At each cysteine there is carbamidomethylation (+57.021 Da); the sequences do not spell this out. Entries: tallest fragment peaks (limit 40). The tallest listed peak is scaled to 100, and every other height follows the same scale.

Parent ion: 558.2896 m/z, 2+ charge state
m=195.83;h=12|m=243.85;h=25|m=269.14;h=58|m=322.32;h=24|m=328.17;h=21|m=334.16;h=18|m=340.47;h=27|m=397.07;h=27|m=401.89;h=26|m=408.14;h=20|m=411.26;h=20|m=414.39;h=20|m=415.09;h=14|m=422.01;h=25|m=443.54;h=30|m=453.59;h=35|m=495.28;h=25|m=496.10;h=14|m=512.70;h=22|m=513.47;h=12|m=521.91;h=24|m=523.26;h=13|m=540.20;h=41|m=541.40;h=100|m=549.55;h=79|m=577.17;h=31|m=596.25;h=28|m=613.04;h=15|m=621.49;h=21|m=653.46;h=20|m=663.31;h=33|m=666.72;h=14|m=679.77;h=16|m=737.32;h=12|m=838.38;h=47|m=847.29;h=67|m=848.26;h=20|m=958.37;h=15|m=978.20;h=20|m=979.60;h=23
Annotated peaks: 269.14 is b(2); 322.32 is b(3)-H2O; 549.55 is precursor-H2O++; 663.31 is y(6); 737.32 is b(7); 838.38 is b(8); 847.29 is y(8); 848.26 is y(8) isotope
Leading candidate: HMALVANTMK
Probability correct: 99%
Mods: none | Error: +1.7 ppm | Share of listed intensity explained: 31%

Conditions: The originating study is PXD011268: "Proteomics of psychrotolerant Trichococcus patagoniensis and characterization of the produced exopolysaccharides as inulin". Sample species: Trichococcus patagoniensis. Sample conditions: strain: DSM 18806T; material: cells; treatment: growth at 30 °C; extract: French press lysate, in-gel tryptic digest; fraction: gel slice c. Proteolysis: trypsin. Instrument used: LTQ Orbitrap. Fragmentation used: CID. Fragment tolerance: 0.5 m/z.